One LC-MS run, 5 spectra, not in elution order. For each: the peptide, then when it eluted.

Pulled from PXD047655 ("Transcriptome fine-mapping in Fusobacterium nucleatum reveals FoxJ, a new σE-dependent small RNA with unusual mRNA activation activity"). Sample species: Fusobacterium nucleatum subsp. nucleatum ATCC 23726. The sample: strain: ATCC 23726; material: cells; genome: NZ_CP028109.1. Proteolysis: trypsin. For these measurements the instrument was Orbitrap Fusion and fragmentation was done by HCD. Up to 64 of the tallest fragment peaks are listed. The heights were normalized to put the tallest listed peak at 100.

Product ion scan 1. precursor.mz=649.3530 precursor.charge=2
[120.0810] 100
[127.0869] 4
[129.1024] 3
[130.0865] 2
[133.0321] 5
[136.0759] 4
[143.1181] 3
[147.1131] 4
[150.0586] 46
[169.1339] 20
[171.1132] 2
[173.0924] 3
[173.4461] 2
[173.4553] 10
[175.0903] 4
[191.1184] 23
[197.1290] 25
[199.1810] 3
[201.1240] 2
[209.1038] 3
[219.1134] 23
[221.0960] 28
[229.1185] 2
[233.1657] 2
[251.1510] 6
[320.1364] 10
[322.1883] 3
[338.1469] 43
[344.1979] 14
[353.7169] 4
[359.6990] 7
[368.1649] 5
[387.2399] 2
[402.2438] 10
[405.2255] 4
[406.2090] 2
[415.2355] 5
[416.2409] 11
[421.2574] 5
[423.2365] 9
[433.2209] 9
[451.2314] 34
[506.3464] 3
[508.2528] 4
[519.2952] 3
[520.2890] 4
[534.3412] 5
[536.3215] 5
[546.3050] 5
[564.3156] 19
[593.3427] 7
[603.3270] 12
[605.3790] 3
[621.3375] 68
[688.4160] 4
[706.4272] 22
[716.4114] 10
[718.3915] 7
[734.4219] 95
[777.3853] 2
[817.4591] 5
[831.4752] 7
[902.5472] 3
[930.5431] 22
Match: EAHLLGIPVFAM
Match probability: 99%
Peak identities:
- F immonium, 120.08
- b7, 734.42
- b6, 621.34
- y1, 150.06
- b3, 338.15
- b4, 451.23
- y2, 221.10
- PV internal, 197.13
- FA-CO internal, 191.12
- FA internal, 219.11
- b9, 930.54
- a7, 706.43
- PV-CO internal, 169.13
- b5, 564.32
- PVF internal, 344.20
- b6-H2O, 603.33
- b8++, 416.24
- b7-H2O, 716.41
- b3-H2O, 320.14
- a4, 423.24
- b4-H2O, 433.22
- a6, 593.34
- b8, 831.48
- HL internal, 251.15
- PVFA internal, 415.24
- y3, 368.16
- a5, 536.32
- HLLG internal, 421.26
- b5-H2O, 546.31
- AHL internal, 322.19
- a9, 902.55
- LG-CO internal, 143.12
- a2, 173.09
- AH internal, 209.10
- LG internal, 171.11
Eluted at 121.9 min

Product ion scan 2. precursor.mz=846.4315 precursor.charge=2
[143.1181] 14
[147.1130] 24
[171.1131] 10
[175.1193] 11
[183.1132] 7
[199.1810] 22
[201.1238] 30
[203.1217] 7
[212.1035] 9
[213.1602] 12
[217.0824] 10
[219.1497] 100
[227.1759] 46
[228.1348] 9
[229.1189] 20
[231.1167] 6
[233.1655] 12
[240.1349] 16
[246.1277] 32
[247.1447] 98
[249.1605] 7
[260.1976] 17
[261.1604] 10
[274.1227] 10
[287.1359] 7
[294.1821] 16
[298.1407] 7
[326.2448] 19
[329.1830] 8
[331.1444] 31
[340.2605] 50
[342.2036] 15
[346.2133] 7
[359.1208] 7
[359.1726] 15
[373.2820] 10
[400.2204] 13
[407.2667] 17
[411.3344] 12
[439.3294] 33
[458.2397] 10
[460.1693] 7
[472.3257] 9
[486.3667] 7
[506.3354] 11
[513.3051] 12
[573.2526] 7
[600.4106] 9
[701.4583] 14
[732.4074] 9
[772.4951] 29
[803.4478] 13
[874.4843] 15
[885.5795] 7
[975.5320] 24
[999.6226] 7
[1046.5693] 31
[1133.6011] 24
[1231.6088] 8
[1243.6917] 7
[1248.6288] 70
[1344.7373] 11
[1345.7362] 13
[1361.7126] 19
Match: AVC[+57.0215]LN[+0.9840]SATAAMELALR
Match probability: 99%
Peak identities:
- y12, 1248.63
- b3, 331.14
- y10, 1046.57
- y11, 1133.60
- y9, 975.53
- y13, 1361.71
- y8, 874.48
- a2, 143.12
- y7, 803.45
- y1, 175.12
- b2, 171.11
- AAM internal, 274.12
- y4, 472.33
- y6, 732.41
- y12-NH3, 1231.61
Eluted at 104.4 min

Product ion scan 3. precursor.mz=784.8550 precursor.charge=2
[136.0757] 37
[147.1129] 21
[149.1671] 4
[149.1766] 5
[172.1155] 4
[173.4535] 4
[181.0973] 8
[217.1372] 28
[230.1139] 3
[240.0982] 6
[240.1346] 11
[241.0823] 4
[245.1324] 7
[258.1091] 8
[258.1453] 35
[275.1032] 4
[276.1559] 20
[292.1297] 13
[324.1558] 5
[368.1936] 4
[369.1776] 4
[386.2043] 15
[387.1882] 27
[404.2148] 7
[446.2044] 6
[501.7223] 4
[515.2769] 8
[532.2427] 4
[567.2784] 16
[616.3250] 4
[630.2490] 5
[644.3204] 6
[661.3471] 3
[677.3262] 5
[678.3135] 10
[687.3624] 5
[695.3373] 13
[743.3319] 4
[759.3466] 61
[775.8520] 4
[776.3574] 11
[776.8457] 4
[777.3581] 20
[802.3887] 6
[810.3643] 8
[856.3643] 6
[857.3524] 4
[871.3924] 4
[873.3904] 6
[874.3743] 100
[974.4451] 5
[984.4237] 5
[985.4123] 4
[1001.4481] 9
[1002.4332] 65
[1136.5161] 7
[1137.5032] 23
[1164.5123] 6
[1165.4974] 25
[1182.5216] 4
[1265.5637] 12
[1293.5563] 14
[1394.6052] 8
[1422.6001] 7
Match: MLNREDN[+0.9840]QYQEK
Match probability: 99%
Peak identities:
- b7, 874.37
- b8, 1002.43
- b6, 759.35
- Y immonium, 136.08
- y2-H2O, 258.15
- a2, 217.14
- y3-NH3, 387.19
- b9, 1165.50
- a9, 1137.50
- y1, 147.11
- y2, 276.16
- y4, 567.28
- y3-H2O, 386.20
- b10, 1293.56
- y5, 695.34
- QY internal, 292.13
- a10, 1265.56
- y5-NH3, 678.31
- y6, 810.36
- b4, 515.28
- QE internal, 258.11
- a11, 1394.61
- y3, 404.21
- b11, 1422.60
- b2, 245.13
- QE-H2O internal, 240.10
- b5, 644.32
- b7-H2O, 856.36
- y5-H2O, 677.33
- b8-H2O, 984.42
- b7-NH3, 857.35
- a5, 616.33
- parent-H2O++, 775.85
- b8++, 501.72
- b8-NH3, 985.41
- QE-CO internal, 230.11
Eluted at 32.6 min

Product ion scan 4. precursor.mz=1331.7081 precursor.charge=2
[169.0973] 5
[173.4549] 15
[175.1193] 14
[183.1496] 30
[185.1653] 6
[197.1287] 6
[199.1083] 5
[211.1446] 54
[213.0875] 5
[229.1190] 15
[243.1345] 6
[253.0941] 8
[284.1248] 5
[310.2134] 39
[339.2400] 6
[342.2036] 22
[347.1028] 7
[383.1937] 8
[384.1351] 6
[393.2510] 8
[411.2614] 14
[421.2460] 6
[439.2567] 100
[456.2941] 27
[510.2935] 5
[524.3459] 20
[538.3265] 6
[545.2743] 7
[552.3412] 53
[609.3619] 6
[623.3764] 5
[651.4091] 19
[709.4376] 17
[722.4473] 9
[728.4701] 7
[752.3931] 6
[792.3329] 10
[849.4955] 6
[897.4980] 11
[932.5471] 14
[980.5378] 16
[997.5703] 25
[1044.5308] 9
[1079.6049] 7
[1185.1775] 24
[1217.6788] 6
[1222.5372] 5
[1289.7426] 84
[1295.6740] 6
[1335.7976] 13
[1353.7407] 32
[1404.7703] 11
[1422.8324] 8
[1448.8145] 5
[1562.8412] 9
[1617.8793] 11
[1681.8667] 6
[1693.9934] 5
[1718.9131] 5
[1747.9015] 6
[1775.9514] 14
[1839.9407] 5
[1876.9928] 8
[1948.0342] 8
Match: PLVEIVATGTGGVDPLVM[+15.9949]GMGPVPAIR
Match probability: 85%
Other candidates: none of these (confidence 15%)
Peak identities:
- b4, 439.26
- y13-CH4SO, 1289.74
- b2, 211.14
- b5, 552.34
- b3, 310.21
- y13, 1353.74
- a2, 183.15
- y4, 456.29
- LVE internal, 342.20
- a5, 524.35
- b6, 651.41
- y7, 709.44
- y10-CH4SO, 980.54
- VE internal, 229.12
- a4, 411.26
- y1, 175.12
- y19-CH4SO, 1775.95
- y9, 897.50
- y14-CH4SO, 1404.77
- y17-CH4SO, 1617.88
- b7, 722.45
- y10, 1044.53
- y20-CH4SO, 1876.99
- y21-CH4SO, 1948.03
- y11-CH4SO, 1079.60
- b4-H2O, 421.25
- PV internal, 197.13
- y17, 1681.87
- EI internal, 243.13
- PA internal, 169.10
- y19, 1839.94
- DP internal, 213.09
Eluted at 118.0 min

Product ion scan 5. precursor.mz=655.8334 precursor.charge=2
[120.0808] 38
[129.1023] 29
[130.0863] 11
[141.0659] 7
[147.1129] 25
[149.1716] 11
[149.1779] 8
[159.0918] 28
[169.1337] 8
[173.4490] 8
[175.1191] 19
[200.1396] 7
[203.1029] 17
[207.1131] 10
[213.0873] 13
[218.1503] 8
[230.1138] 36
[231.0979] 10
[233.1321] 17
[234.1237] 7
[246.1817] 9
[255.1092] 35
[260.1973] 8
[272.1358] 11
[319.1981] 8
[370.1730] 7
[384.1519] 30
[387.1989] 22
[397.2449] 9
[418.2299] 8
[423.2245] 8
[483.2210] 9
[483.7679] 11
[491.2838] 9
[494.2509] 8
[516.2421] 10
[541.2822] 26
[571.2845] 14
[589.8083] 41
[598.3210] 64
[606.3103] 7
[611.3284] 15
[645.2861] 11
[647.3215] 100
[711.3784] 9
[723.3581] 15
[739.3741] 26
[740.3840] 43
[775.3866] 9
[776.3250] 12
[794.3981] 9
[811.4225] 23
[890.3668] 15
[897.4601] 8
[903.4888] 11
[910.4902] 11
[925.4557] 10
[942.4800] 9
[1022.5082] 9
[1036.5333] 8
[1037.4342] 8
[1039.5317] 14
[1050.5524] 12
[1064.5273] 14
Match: DREVAPAWRPN
Match probability: 99%
Peak identities:
- parent-NH3++, 647.32
- y10++, 598.32
- y6, 740.38
- b10++, 589.81
- y2, 230.11
- b2-NH3, 255.11
- b3-NH3, 384.15
- W immonium, 159.09
- b7, 739.37
- b9++, 541.28
- y7, 811.42
- y6-NH3, 723.36
- y9, 1039.53
- b5, 571.28
- b9-NH3, 1064.53
- y2-NH3, 213.09
- y8, 910.49
- b2, 272.14
- b8, 925.46
- y9-NH3, 1022.51
- b4-NH3, 483.22
- a7, 711.38
- y7-NH3, 794.40
- a8, 897.46
Eluted at 53.0 min